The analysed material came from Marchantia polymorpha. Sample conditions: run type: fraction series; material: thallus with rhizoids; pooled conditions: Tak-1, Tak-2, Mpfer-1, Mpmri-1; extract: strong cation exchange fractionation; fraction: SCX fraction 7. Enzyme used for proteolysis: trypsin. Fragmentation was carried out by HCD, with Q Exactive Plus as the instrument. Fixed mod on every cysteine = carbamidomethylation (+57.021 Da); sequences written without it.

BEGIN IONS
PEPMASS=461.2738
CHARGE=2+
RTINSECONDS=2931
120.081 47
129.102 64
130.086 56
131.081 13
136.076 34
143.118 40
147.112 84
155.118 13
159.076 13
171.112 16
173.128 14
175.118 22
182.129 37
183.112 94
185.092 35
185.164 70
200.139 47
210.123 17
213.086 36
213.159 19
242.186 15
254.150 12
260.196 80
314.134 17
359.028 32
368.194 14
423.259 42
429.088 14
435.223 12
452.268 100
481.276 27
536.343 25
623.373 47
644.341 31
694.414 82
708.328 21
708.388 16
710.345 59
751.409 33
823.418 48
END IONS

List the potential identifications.
QVASIYLK
P(correct): 99%

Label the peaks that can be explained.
{"y1": 147.112, "y2": 260.196, "y3": 423.259, "y4": 536.343, "y5": 623.373, "y6": 694.414, "y1-H2O": 129.102, "y1-NH3": 130.086, "y2-H2O": 242.186, "b2-H2O": 210.123, "b4-H2O": 368.194, "b5-H2O": 481.276, "b6-H2O": 644.341, "a2": 200.139, "precursor-H2O(2+)": 452.268, "internal AS-CO": 131.081, "internal VA-CO": 143.118, "internal AS": 159.076, "internal VA": 171.112, "internal ASIY": 435.223, "immonium Y": 136.076}